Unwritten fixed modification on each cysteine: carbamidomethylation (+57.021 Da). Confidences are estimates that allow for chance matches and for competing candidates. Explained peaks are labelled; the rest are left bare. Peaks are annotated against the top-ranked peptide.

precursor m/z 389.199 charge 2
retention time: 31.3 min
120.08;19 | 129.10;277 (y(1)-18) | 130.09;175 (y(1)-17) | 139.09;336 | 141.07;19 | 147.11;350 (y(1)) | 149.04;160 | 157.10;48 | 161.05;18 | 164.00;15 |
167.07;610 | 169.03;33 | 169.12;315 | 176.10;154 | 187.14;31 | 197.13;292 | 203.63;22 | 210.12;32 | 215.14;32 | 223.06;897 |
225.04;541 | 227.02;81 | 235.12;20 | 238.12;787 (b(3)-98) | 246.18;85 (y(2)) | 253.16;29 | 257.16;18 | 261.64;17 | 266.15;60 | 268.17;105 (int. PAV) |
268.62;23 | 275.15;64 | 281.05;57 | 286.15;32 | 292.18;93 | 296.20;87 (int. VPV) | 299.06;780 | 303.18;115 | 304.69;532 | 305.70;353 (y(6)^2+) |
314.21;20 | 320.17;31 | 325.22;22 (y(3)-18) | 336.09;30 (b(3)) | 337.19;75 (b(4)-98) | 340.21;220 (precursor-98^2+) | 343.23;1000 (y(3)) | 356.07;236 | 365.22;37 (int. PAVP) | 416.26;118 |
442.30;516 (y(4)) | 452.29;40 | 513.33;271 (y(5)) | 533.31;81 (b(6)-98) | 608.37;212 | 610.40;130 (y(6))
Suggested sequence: S(ph)PAVPVK
Chance of being right: 0.99
Next best: none
Explained intensity: 43%
Cleavages seen: 6 of 6
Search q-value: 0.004
Protein's organism: Homo sapiens
Peptide ends: one end was not made by the enzyme

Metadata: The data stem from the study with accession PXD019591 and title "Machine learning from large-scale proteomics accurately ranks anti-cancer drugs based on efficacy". The analysed material came from Homo sapiens. Conditions of this sample: material: cancer cell line. Proteolysis: trypsin. Spectra from Q Exactive Plus.